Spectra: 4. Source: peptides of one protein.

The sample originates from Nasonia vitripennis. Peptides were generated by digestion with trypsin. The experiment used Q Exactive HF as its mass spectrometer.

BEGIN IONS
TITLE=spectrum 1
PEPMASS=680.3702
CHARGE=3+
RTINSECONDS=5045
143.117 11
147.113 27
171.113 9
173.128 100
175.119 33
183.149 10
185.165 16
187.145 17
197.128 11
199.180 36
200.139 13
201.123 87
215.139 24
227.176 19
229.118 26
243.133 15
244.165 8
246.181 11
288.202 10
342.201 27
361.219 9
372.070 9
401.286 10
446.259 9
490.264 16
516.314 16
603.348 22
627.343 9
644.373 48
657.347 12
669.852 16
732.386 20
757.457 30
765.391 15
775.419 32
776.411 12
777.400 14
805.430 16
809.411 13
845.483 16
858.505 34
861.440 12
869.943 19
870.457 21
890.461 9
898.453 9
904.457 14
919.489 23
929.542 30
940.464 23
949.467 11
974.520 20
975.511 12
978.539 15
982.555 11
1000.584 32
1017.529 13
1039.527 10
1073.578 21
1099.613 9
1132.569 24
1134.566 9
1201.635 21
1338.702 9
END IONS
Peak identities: 175.119: y1; 288.202: y2; 401.286: y3; 516.314: y4; 644.373: y5; 757.457: y6; 858.505: y7; 929.542: y8; 1000.584: y9; 809.411: b6; 940.464: b7; 1039.527: b8; 627.343: y5-NH3; 890.461: y15-H2O++
Putative peptide: LKQEYFMVAATLQDIIR
Estimated probability: 0.99
Apparently also in the isolation window: LLDIEPMMGVLK [z=2] - 147.113: y1; 227.176: b2; 342.201: b3; 775.419: y7; 904.457: y8; 1132.569: y10

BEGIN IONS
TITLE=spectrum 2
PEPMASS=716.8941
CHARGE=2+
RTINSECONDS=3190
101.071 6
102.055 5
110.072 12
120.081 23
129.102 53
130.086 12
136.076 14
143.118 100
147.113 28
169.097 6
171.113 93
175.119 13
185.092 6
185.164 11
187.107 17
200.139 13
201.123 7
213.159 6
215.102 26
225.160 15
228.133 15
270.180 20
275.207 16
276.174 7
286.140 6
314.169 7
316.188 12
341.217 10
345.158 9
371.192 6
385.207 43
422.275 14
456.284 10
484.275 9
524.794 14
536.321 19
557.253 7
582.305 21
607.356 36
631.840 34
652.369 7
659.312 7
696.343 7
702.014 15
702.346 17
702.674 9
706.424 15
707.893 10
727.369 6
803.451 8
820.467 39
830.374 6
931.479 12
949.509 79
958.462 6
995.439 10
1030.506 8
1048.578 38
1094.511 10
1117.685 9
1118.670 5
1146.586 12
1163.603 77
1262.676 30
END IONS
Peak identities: 147.113: y1; 275.207: y2; 422.275: y3; 536.321: y4; 607.356: y5; 706.424: y6; 820.467: y7; 949.509: y8; 1048.578: y9; 524.794: y9++; 1163.603: y10; 582.305: y10++; 1262.676: y11; 631.840: y11++; 171.113: b2; 270.180: b3; 385.207: b4; 484.275: b5; 129.102: y1-H2O; 130.086: y1-NH3; 1146.586: y10-NH3; 143.118: a2; 456.284: a5; 707.893: parent-H2O++; 185.164: internal IV-CO; 187.107: internal VD-CO; 213.159: internal IV; 215.102: internal VD; 314.169: internal VDV; 102.055: imm E; 120.081: imm F
Putative peptide: GIVDVENVANFKK
Estimated probability: 0.99

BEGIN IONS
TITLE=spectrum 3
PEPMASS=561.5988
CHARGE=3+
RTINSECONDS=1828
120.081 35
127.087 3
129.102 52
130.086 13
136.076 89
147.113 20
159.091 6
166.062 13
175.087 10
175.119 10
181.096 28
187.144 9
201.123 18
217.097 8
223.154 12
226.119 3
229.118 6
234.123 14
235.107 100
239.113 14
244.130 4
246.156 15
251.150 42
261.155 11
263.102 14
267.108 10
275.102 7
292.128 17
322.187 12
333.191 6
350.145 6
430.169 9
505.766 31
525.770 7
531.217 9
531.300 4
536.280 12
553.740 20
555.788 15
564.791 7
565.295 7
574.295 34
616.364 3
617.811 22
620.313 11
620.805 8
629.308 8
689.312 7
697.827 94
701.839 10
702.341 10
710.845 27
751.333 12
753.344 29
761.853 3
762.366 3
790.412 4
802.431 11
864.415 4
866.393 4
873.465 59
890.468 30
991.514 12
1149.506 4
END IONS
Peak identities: 147.113: y1; 261.155: y2; 536.280: y4; 890.468: y7; 991.514: y8; 564.791: y9++; 629.308: y10++; 710.845: y11++; 263.102: b2; 129.102: y1-H2O; 130.086: y1-NH3; 244.130: y2-NH3; 555.788: y9-H2O++; 620.313: y10-H2O++; 620.805: y10-NH3++; 701.839: y11-H2O++; 702.341: y11-NH3++; 235.107: a2; 430.169: internal YEH; 531.217: internal YEHT; 120.081: imm F; 136.076: imm Y; 565.295: y9++ isotope
Putative peptide: DFYEHTPEKFQNK
Estimated probability: 0.99
Apparently also in the isolation window: LHAADQDILK [z=2] - 251.150: b2; 322.187: b3; 616.364: y5; 751.333: b7; 802.431: y7; 864.415: b8; 873.465: y8

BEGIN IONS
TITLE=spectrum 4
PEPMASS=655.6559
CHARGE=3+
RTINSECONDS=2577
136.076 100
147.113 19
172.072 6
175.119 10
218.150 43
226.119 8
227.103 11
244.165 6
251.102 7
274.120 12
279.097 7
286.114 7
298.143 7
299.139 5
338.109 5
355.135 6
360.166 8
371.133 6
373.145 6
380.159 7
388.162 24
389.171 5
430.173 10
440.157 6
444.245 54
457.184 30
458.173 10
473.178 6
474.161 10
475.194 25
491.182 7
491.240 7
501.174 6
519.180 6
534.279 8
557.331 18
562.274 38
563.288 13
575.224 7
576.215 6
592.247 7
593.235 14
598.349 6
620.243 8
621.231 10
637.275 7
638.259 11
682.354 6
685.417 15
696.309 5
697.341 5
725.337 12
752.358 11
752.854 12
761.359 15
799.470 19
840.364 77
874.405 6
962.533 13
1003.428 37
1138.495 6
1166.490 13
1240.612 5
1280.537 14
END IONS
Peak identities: 147.113: y1; 218.150: y2; 444.245: y4; 557.331: y5; 685.417: y6; 799.470: y7; 962.533: y8; 1240.612: y10; 491.240: b4; 562.274: b5; 725.337: b6; 840.364: b7; 1003.428: b8; 1166.490: b9; 1280.537: b10; 761.359: b12++; 874.405: b14++; 360.166: b3-NH3; 696.309: b11-NH3++; 752.358: b12-H2O++; 752.854: b12-NH3++; 534.279: a5; 697.341: a6; 1138.495: a9; 227.103: internal PE; 251.102: internal YD-CO; 279.097: internal YD; 136.076: imm Y
Putative peptide: RGYNAYDYYNKLPEAK
Estimated probability: 0.99

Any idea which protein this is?
Alpha-1,4 glucan phosphorylase (100117812, A0A7M7H8P1).

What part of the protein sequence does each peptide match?
GIVDVENVANFKK (18-30), LKQEYFMVAATLQDIIR (294-310), DFYEHTPEKFQNK (471-483), RGYNAYDYYNKLPEAK (725-740).

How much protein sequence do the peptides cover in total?
59 of 844 amino acid residues (7%).